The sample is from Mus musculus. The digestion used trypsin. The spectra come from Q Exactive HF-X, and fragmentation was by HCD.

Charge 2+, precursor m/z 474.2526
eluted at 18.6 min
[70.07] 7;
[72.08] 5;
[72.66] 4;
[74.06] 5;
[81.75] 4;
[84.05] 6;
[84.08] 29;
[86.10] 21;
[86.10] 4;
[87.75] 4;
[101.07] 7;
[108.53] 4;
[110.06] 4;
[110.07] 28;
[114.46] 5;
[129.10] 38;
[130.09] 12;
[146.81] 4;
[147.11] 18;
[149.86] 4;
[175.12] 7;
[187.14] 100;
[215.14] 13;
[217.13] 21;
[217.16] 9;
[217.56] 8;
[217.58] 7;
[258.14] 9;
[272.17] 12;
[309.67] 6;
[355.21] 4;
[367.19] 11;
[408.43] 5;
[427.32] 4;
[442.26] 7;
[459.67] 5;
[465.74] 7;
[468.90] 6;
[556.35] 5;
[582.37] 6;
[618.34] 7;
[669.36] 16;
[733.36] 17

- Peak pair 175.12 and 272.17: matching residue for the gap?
  The distance between the peaks is 97.05, which fits the residue mass of proline (P), 97.05.

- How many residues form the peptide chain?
  8 amino acid residues.

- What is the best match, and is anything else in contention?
  TLDAKM[+15.9949]PR
Confidence in the match: 95%

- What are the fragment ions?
  70.07 imm P; 74.06 a1; 84.08 imm K-NH3; 86.10 imm L/I; 175.12 y1; 187.14 a2; 215.14 b2; 272.17 y2; 309.67 y5^2; 355.21 y3-CH4SO; 367.19 y6^2; 465.74 parent-NH3^2; 618.34 y5; 669.36 y6-CH4SO; 733.36 y6

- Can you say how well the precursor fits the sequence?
  The mass error is 0.0 ppm, as the calculated m/z is 474.2526.